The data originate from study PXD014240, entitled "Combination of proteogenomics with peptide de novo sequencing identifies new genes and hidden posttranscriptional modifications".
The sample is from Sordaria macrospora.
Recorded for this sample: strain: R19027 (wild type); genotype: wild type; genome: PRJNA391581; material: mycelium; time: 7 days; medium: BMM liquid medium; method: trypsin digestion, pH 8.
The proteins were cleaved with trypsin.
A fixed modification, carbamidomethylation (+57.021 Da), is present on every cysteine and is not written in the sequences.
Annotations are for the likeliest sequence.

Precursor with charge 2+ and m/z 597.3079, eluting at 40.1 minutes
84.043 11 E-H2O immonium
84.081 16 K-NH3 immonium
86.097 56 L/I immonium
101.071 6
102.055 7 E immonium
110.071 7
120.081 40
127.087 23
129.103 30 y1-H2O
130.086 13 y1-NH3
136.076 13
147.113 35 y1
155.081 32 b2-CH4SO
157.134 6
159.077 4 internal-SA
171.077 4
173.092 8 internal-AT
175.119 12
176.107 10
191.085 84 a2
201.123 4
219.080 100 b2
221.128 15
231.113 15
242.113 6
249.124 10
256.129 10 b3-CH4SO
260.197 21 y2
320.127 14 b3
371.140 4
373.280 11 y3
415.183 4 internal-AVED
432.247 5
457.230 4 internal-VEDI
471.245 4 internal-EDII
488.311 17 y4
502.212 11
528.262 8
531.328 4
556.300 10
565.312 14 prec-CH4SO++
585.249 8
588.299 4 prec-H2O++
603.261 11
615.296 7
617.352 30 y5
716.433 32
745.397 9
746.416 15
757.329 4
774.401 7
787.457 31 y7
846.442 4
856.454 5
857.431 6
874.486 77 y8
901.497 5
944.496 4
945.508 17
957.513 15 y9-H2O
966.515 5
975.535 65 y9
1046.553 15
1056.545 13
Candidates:
1. M(+15.99)ATSAVEDIIK (prob. 99%)
Formula: C50H88N12O19S
Calculated monoisotopic mass: 1192.6009 Da
Precursor mass error: +0.3 ppm
Bonds covered: 8 of 10
Protein match: Nicotinamide-nucleotide adenylyltransferase (SMACR_08788, A0A8S8ZFN5)
Residues: 105-115
Stretches of unproven order: M1-A2, A5-V6